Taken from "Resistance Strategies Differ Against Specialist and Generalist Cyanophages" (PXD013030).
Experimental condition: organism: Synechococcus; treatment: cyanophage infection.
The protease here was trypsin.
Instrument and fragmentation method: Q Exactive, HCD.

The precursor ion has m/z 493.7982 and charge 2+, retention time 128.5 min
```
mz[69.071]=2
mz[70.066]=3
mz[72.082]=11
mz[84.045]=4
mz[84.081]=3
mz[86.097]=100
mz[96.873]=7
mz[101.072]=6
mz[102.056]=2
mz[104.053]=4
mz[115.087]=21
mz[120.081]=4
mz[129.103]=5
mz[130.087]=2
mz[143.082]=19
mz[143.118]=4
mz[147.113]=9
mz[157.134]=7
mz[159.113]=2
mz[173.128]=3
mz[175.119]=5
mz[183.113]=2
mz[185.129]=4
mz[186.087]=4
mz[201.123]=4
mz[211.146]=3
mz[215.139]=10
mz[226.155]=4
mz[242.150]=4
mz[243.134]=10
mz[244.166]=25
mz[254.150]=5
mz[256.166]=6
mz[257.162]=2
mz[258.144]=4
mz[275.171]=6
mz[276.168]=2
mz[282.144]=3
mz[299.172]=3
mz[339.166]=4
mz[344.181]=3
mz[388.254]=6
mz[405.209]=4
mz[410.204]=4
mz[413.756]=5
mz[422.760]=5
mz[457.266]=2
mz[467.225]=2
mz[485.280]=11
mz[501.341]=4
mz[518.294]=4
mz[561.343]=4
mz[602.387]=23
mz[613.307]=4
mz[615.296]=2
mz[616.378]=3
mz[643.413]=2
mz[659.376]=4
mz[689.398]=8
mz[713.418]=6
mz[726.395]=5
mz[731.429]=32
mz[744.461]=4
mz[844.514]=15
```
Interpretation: AAIETLLQK (confidence 0.99)
PTMs: none; Elemental formula: C44H79N11O14; Precursor error: +1.1 ppm; Intensity explained: 69%; Cleavages seen: 7 of 8; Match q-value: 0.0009; Precursor neutral mass: 985.582 Da; Stretches of unproven order: none
Annotation:
```
mz[69.071]=2 [n/a]
mz[70.066]=3 [n/a]
mz[72.082]=11 [n/a]
mz[84.045]=4 [immonium E-H2O]
mz[84.081]=3 [immonium K-NH3]
mz[86.097]=100 [immonium L/I]
mz[96.873]=7 [n/a]
mz[101.072]=6 [immonium Q]
mz[102.056]=2 [immonium E]
mz[104.053]=4 [n/a]
mz[115.087]=21 [a(2)]
mz[120.081]=4 [n/a]
mz[129.103]=5 [y(1)-H2O]
mz[130.087]=2 [y(1)-NH3]
mz[143.082]=19 [b(2)]
mz[143.118]=4 [n/a]
mz[147.113]=9 [y(1)]
mz[157.134]=7 [AI-CO internal]
mz[159.113]=2 [n/a]
mz[173.128]=3 [n/a]
mz[175.119]=5 [n/a]
mz[183.113]=2 [n/a]
mz[185.129]=4 [AI internal]
mz[186.087]=4 [n/a]
mz[201.123]=4 [n/a]
mz[211.146]=3 [n/a]
mz[215.139]=10 [TL internal]
mz[226.155]=4 [n/a]
mz[242.150]=4 [LQ internal]
mz[243.134]=10 [IE internal]
mz[244.166]=25 [n/a]
mz[254.150]=5 [n/a]
mz[256.166]=6 [b(3)]
mz[257.162]=2 [y(2)-H2O]
mz[258.144]=4 [y(2)-NH3]
mz[275.171]=6 [y(2)]
mz[276.168]=2 [n/a]
mz[282.144]=3 [n/a]
mz[299.172]=3 [n/a]
mz[339.166]=4 [n/a]
mz[344.181]=3 [IET internal]
mz[388.254]=6 [y(3)]
mz[405.209]=4 [n/a]
mz[410.204]=4 [n/a]
mz[413.756]=5 [y(7)-H2O++]
mz[422.760]=5 [y(7)++]
mz[457.266]=2 [IETL internal]
mz[467.225]=2 [n/a]
mz[485.280]=11 [p-NH3++]
mz[501.341]=4 [y(4)]
mz[518.294]=4 [n/a]
mz[561.343]=4 [n/a]
mz[602.387]=23 [y(5)]
mz[613.307]=4 [n/a]
mz[615.296]=2 [n/a]
mz[616.378]=3 [n/a]
mz[643.413]=2 [n/a]
mz[659.376]=4 [n/a]
mz[689.398]=8 [n/a]
mz[713.418]=6 [y(6)-H2O]
mz[726.395]=5 [n/a]
mz[731.429]=32 [y(6)]
mz[744.461]=4 [n/a]
mz[844.514]=15 [y(7)]
```